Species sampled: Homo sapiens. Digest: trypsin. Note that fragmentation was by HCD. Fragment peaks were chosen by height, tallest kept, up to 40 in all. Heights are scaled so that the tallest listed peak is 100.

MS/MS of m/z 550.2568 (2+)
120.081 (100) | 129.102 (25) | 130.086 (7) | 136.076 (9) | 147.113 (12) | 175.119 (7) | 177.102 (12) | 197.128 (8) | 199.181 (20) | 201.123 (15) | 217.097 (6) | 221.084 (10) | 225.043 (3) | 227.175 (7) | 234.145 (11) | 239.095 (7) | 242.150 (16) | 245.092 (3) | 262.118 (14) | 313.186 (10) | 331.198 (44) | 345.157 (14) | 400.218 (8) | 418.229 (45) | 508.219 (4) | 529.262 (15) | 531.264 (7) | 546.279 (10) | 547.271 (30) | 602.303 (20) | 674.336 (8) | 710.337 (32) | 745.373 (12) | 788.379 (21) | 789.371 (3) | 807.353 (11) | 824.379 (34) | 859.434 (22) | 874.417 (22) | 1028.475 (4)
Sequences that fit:
* AGFNYESPSK [99%]
Molecular formula: C49H70N12O17
Share of listed intensity explained: 62%
Protein match: Zinc finger transcription factor Trps1 (TRPS1, Q9UHF7)
Location: 84-93
Taxon: Homo sapiens
Order taken from the database: G2-F3
Ions assigned:
120.081 (100) imm. F | 129.102 (25) y1-H2O | 130.086 (7) y1-NH3 | 136.076 (9) imm. Y | 147.113 (12) y1 | 175.119 (7) ? | 177.102 (12) ? | 197.128 (8) ? | 199.181 (20) ? | 201.123 (15) ? | 217.097 (6) ? | 221.084 (10) ? | 225.043 (3) ? | 227.175 (7) ? | 234.145 (11) y2 | 239.095 (7) ? | 242.150 (16) ? | 245.092 (3) ? | 262.118 (14) internal FN | 313.186 (10) y3-H2O | 331.198 (44) y3 | 345.157 (14) ? | 400.218 (8) y4-H2O | 418.229 (45) y4 | 508.219 (4) ? | 529.262 (15) y5-H2O | 531.264 (7) ? | 546.279 (10) ? | 547.271 (30) y5 | 602.303 (20) ? | 674.336 (8) ? | 710.337 (32) y6 | 745.373 (12) ? | 788.379 (21) ? | 789.371 (3) ? | 807.353 (11) y7-NH3 | 824.379 (34) y7 | 859.434 (22) ? | 874.417 (22) ? | 1028.475 (4) y9